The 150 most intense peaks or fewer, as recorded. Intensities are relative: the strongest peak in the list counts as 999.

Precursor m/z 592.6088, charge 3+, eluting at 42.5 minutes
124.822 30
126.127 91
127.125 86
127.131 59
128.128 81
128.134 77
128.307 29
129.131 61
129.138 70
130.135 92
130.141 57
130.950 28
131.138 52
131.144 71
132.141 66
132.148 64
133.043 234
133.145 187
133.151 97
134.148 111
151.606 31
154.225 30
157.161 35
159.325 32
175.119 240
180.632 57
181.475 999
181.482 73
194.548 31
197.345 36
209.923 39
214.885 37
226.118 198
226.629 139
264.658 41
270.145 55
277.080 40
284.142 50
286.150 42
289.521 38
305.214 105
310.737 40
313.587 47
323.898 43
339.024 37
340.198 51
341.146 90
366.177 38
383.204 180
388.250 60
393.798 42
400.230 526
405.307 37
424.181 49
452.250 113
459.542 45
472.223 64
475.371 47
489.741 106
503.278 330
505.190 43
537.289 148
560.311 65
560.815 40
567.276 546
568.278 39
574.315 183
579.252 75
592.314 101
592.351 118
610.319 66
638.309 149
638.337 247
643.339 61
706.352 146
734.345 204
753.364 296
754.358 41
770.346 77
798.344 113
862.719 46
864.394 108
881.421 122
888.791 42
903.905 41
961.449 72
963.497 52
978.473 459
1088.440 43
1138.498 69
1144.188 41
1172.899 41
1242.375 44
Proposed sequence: [+304.2071]-M[+15.9949]DAC[+57.0215]PQDTHPQR
P(correct): 99%
Monoisotopic mass: 1774.8051 Da; Precursor mass error: -0.3 ppm; Intensity explained: 65%; Cleavages seen: 10 of 11
Fragment assignments:
- 126.13: reporter ion
- 127.13: reporter ion
- 127.13: reporter ion
- 128.13: reporter ion
- 128.13: reporter ion
- 129.13: reporter ion
- 129.14: reporter ion
- 130.14: reporter ion
- 130.14: reporter ion
- 131.14: reporter ion
- 131.14: reporter ion
- 132.14: reporter ion
- 132.15: reporter ion
- 133.04: imm(C(cam))
- 133.15: reporter ion
- 133.15: reporter ion
- 134.15: reporter ion
- 175.12: y1+
- 226.12: internal PQ
- 286.15: y2-NH3+
- 305.21: whole tag
- 341.15: internal PQD
- 383.20: y3-NH3+
- 400.23: y3+
- 452.25: b1+
- 489.74: y8++
- 503.28: b2-CH4SO+
- 537.29: y4+
- 567.28: b2+
- 568.28: b2+ M+1
- 574.32: b3-CH4SO+
- 579.25: internal PQDTH
- 610.32: a3+
- 638.31: b3+
- 638.34: y5+
- 734.35: b4-CH4SO+
- 753.36: y6+
- 770.35: a4+
- 798.34: b4+
- 864.39: y7-NH3+
- 881.42: y7+
- 961.45: y8-NH3+
- 978.47: y8+

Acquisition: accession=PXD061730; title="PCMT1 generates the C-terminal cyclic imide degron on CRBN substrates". The study's record names Homo sapiens and Mus musculus. Sample conditions: run type: fraction series; material: hippocampus; tmt channels: wild type and Crbn knockout mice (4 each); fraction: 10. Proteolytic enzyme: trypsin. Tandem mass spectra were obtained on Orbitrap Eclipse by means of HCD fragmentation.